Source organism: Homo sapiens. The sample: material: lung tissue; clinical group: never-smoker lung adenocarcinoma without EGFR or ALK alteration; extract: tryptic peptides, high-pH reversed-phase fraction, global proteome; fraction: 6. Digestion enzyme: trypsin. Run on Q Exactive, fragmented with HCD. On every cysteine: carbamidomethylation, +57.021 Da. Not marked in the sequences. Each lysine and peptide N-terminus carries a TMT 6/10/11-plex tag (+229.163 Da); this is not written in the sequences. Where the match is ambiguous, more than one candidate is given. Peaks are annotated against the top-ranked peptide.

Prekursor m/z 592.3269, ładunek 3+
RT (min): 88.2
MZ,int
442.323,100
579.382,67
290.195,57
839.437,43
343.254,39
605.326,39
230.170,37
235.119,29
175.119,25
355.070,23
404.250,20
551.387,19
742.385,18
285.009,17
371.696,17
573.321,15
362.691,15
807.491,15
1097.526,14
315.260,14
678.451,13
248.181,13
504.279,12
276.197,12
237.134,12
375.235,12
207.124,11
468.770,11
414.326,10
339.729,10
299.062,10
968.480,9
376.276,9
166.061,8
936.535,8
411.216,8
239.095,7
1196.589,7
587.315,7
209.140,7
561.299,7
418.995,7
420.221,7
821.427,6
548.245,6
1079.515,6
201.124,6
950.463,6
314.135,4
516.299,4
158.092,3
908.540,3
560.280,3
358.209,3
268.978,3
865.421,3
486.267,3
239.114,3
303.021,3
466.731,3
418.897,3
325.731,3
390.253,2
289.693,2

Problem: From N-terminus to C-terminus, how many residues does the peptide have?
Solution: The peptide has 13 residues.

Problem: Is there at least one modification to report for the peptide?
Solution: No modifications to list.

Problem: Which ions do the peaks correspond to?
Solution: {"175.119": "y1+", "375.235": "y3+", "504.279": "y4+", "605.326": "y5+", "742.385": "y6+", "371.696": "y6++", "839.437": "y7+", "420.221": "y7++", "968.480": "y8+", "1097.526": "y9+", "1196.589": "y10+", "343.254": "b1+", "442.323": "b2+", "579.382": "b3+", "290.195": "b3++", "678.451": "b4+", "339.729": "b4++", "807.491": "b5+", "404.250": "b5++", "936.535": "b6+", "468.770": "b6++", "158.092": "y1-NH3+", "358.209": "y3-NH3+", "486.267": "y4-H2O+", "587.315": "y5-H2O+", "362.691": "y6-H2O++", "821.427": "y7-H2O+", "411.216": "y7-H2O++", "950.463": "y8-H2O+", "1079.515": "y9-H2O+", "315.260": "a1+", "414.326": "a2+", "551.387": "a3+", "908.540": "a6+", "201.124": "int TV", "207.124": "int PH-CO", "209.140": "int VH-CO", "235.119": "int PH", "237.134": "int VH", "239.114": "int HT", "230.170": "whole tag"}

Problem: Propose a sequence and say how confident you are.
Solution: LVHVEEPHTETVR [0.99]

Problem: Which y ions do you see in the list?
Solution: y1, y3, y4, y5, y6, y7, y8, y9 and y10.

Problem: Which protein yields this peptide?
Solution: Alpha-2-macroglobulin (A2M, P01023), residues 720 to 732.

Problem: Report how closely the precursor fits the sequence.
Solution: The calculated m/z equals 592.3265; accordingly, the error equals +0.7 ppm.

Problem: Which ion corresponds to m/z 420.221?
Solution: For m/z 420.221, the assignment is y7++: the last 7 residues (PHTETVR), charge 2+.